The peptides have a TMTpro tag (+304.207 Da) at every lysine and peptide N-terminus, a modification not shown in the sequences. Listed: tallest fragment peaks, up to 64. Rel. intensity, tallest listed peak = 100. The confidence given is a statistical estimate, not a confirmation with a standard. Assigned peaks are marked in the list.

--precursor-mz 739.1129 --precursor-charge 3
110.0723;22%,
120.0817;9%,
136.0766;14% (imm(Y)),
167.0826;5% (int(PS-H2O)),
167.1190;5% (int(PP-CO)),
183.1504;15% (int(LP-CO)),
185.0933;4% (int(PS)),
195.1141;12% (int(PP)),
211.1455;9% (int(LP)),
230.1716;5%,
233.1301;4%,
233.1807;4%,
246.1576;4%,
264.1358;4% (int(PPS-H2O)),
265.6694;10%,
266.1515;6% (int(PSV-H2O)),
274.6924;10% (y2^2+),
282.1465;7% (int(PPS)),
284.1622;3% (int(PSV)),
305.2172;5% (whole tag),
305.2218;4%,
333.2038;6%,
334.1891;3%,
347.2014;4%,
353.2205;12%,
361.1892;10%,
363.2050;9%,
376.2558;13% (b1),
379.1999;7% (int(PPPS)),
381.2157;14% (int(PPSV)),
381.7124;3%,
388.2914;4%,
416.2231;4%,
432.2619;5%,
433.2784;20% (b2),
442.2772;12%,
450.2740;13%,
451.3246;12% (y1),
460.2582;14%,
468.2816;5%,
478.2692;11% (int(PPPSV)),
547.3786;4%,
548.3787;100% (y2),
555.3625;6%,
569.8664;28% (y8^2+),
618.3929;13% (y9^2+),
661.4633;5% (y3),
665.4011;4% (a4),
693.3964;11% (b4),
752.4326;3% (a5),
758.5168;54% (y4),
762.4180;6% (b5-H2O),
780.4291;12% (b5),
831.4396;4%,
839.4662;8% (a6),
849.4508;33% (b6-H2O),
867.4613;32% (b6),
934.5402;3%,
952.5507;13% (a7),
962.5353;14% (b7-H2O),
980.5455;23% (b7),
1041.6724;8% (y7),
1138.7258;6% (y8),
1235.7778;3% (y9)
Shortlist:
1. AGPYSSLPPPSVPLPK (0.99)
Mods: only the fixed ones
Molecular formula: C92[13C]14H169N19[15N]4O27
Theoretical neutral mass: 2214.2909 Da
Precursor error: +11.7 ppm
Intensity explained: 75%
Cleavages seen: 12 of 15
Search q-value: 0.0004
Organism: Mus musculus
Measured neutral mass: 2214.317 Da
Order not fixed by the main ion series: P3-Y4, P10-V12

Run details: Biological source: Mus musculus. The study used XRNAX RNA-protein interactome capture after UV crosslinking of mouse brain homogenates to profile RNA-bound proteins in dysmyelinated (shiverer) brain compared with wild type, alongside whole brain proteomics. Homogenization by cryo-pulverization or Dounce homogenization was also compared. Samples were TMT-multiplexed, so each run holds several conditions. Peptides were generated by digestion with trypsin. Recorded with HCD fragmentation (instrument: Q Exactive HF-X).